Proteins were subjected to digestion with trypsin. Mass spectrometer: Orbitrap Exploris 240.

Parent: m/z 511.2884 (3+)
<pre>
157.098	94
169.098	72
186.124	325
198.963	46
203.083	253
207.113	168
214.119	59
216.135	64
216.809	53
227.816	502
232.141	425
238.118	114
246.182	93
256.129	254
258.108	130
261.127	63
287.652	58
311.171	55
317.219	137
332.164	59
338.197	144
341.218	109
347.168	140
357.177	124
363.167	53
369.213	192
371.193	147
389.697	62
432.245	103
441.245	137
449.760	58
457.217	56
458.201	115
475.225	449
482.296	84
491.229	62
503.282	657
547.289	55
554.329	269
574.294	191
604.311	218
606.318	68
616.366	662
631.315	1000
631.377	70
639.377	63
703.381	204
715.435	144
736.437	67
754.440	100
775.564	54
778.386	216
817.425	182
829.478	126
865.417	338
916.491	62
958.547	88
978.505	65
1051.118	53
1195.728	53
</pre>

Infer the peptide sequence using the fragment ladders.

At charge 3+, a precursor m/z of 511.2884 gives a neutral mass of 1530.843 Da.

y series, read from the C-terminus, starting from water plus a proton (19.018):
y2 246.182: +227.164 = possibly K + V (order not shown)
y3 317.219: +71.037 = A
y4 432.245: +115.026 = D
y5 503.282: +71.037 = A
y6 616.366: +113.084 = L/I
y7 715.435: +99.069 = V
y8 829.478: +114.043 = N
Last y ion to whole peptide (MH+): 702.37 = a gap (residues unknown)

b ions read from the N-terminal end; the starting point is a proton (1.007):
b2 216.135: +215.128 = possibly K + S (order not shown)
b3 363.167: +147.032 = M(+15.99)
b5 547.289: +184.122 = possibly A + L/I (order not shown)
b6 604.311: +57.022 = G
b7 703.381: +99.070 = V
b8 817.425: +114.044 = N
b9 916.491: +99.066 = V

That gives (215.128 Da)M(ox)(184.122 Da)GVNVLADA(227.164 Da); these steps do not settle the rest. L is written for L/I.

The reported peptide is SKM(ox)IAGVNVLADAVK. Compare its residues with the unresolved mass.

215.128 = SK (calculated 215.127)
184.122 = IA (calculated 184.121)
227.164 = VK (calculated 227.163)
The whole peptide comes to 1530.844 Da, against 1530.843 measured.

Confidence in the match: confident
Assigned peaks:
216.135 b2
246.182 y2
258.108 internal ADA
317.219 y3
332.164 internal M(ox)IA
341.218 internal IAGV
357.177 internal ADAV
363.167 b3
371.193 internal LADA
432.245 y4
503.282 y5
547.289 b5
604.311 b6
616.366 y6
703.381 b7
715.435 y7
817.425 b8
829.478 y8
916.491 b9